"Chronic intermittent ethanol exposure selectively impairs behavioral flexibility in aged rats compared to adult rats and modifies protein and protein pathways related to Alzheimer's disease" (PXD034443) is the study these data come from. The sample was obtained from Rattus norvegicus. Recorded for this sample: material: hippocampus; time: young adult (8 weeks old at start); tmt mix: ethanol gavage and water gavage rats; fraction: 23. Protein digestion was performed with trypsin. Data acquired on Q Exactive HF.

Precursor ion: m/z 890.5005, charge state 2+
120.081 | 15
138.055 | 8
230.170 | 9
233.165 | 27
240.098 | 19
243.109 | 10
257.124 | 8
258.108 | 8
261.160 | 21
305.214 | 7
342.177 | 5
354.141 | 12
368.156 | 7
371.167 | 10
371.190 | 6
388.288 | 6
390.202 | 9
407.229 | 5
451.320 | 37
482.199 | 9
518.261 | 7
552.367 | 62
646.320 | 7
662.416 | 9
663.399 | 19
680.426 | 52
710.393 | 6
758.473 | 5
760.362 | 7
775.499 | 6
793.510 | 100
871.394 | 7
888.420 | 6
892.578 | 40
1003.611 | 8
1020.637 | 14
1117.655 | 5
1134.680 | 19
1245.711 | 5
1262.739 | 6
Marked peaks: 451.320: y1 | 552.367: y2 | 680.426: y3 | 793.510: y4 | 892.578: y5 | 1020.637: y6 | 1134.680: y7 | 1262.739: y8 | 261.160: b2 | 390.202: b3 | 518.261: b4 | 646.320: b5 | 760.362: b6 | 888.420: b7 | 662.416: y3-H2O | 663.399: y3-NH3 | 775.499: y4-H2O | 1003.611: y6-NH3 | 1117.655: y7-NH3 | 1245.711: y8-NH3 | 871.394: b7-NH3 | 233.165: a2 | 240.098: int(EQ-H2O) | 243.109: int(QN) | 257.124: int(QQ) | 258.108: int(EQ) | 342.177: int(NQV) | 371.167: int(QQN) | 371.190: int(LEQ) | 120.081: immonium F | 305.214: tag ion
First choice: FLEQQNQVLQTK(+304.21)
Certainty: 99%
Mods: a TMTpro tag on K12; Chemical formula: C73[13C]7H131N19[15N]2O24; Theoretical neutral mass: 1778.9851 Da; Share of listed intensity explained: 89%; Backbone bonds with an ion: 10 of 11; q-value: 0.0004; Residues the ladder does not order: F1-L2